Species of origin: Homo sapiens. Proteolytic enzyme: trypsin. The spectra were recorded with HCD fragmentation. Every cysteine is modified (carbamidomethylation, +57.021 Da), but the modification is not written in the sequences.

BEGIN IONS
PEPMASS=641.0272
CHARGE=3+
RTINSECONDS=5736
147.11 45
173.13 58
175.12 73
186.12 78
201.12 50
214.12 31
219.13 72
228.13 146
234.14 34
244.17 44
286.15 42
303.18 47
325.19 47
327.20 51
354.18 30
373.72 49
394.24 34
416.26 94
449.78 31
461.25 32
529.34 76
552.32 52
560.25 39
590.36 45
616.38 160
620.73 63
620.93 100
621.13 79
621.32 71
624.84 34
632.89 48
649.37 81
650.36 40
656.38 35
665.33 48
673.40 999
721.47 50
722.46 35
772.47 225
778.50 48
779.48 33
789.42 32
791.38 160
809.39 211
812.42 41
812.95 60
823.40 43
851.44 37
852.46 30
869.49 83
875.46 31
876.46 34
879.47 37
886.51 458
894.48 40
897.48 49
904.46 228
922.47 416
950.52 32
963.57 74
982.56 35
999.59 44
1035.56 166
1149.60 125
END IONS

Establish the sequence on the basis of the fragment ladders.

Charge 3+ and m/z 641.0272 put the neutral mass of the precursor at 1920.060 Da.

y fragments, read from the C-terminus, starting with one water and one proton (19.018):
y1 175.12: +156.10 = R
y2 303.18: +128.06 = Q
y3 416.26: +113.08 = L/I
y4 529.34: +113.08 = L/I
y5 616.38: +87.04 = S
y6 673.40: +57.02 = G
y7 772.47: +99.07 = V
y8 886.51: +114.04 = N
y9 999.59: +113.08 = L/I
Gap between the last y ion and the whole peptide (MH+): 921.48 = a stretch of undetermined residues

Starting from a proton (1.007), the b series reads from the N-terminus:
b2 228.13: +227.12 = possibly A + R, or L/I + N, or Q + V (order not shown)
b3 327.20: +99.07 = V
b? 665.33: +338.13 = a stretch of undetermined residues
b? 809.39: +144.06 = possibly G + S (order not shown)
b? 922.47: +113.08 = L/I
b? 1035.56: +113.09 = L/I
b? 1149.60: +114.04 = N

Sequence with mass gaps: <227.12>V<338.13><144.06>LLNVGSLLQR. L = Leu or Ile.

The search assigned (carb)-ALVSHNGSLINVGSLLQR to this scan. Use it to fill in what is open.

227.12 = (carb)-AL (calculated 227.127)
338.13 = SHN (calculated 338.134)
144.06 = GS (calculated 144.053)
Its calculated mass is 1920.054 Da, and the precursor gives 1920.060.

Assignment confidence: secure
What each peak is: 173.13: int(SL-CO); 175.12: y1; 186.12: int(NV-CO); 201.12: int(SL); 214.12: int(NV); 228.13: b2; 286.15: y2-NH3; 303.18: y2; 327.20: b3; 416.26: y3; 529.34: y4; 616.38: y5; 624.84: b12 2+; 665.33: b6; 673.40: y6; 772.47: y7; 789.42: y15-NH3 2+; 791.38: b8-H2O; 809.39: b8; 869.49: y8-NH3; 886.51: y8; 894.48: a9; 904.46: b9-H2O; 922.47: b9; 982.56: y9-NH3; 999.59: y9; 1035.56: b10; 1149.60: b11